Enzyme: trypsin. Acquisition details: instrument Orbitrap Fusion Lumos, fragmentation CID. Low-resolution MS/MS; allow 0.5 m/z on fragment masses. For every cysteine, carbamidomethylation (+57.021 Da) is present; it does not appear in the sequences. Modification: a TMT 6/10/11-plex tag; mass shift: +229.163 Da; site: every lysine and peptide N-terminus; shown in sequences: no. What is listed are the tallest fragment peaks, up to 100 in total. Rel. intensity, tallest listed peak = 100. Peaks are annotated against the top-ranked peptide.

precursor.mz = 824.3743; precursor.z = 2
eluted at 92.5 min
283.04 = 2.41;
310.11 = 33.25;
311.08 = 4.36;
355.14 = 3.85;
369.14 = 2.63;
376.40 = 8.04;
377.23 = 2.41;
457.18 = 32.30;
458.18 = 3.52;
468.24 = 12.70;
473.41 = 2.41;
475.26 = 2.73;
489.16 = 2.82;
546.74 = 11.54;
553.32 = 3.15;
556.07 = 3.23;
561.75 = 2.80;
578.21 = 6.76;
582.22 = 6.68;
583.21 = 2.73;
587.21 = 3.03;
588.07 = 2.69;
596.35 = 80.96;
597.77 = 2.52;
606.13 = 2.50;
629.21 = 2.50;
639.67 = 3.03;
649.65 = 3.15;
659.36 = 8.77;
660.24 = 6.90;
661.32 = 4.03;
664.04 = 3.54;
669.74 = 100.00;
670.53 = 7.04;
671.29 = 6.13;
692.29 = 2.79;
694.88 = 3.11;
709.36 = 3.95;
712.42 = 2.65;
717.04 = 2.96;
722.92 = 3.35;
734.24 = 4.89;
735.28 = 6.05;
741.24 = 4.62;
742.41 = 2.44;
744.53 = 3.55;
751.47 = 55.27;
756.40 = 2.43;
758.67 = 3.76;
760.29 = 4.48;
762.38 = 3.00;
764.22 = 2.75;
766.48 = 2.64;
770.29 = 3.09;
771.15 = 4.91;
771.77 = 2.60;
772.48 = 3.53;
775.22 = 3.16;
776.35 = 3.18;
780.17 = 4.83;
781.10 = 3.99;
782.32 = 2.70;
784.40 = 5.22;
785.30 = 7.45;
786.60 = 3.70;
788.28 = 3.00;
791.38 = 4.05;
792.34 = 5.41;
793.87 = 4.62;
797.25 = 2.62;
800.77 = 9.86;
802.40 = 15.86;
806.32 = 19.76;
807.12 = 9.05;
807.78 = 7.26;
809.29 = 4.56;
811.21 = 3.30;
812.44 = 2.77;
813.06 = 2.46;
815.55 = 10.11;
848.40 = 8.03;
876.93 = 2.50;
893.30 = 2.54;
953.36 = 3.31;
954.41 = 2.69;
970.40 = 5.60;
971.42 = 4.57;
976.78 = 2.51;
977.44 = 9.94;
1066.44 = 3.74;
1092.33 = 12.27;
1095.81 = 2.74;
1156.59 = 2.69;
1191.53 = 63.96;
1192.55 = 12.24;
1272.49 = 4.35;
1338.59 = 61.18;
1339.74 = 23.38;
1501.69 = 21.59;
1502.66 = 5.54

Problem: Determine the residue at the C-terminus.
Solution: Glutamine (Q)

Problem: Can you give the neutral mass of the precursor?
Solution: It is 1646.734 Da, since (m/z − 1.00728) × 2 gives that value.

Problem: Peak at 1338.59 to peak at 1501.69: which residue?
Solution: The spacing comes out at 163.10. That corresponds to tyrosine (Y), residue mass 163.06.

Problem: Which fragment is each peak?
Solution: b8 = 1191.53; b9 = 1338.59; y2 = 310.11; y3 = 457.18; b9 iso1 = 1339.74; b10 = 1501.69; b7 = 1092.33; b8 iso1 = 1192.55; precursor-H2O++ = 815.55; b6 = 977.44; b5 = 848.40; b4 = 735.28; b10 iso1 = 1502.66; y3 iso1 = 458.18; y9 = 1156.59

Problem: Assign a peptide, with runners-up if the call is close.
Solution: DM(+15.99)ENLEDVFYQ [near certain]